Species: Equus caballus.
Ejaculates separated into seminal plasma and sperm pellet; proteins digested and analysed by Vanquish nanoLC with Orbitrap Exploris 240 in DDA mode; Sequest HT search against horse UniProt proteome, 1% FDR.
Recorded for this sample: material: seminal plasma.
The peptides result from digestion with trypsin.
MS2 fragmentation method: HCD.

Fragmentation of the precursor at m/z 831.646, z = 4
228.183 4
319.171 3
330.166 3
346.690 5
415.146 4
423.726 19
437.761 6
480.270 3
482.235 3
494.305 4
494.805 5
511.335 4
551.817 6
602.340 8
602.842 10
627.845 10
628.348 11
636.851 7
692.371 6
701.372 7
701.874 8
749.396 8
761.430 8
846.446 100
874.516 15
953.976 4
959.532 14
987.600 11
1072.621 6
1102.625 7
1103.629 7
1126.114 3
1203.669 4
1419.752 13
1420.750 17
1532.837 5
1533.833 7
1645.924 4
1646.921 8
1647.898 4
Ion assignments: 953.98 [y17++]
Best candidate: FTTASYEEGGNFISEMIIHDVQLSDAGHVR, probability 0.60; another sequence or form, probability 0.40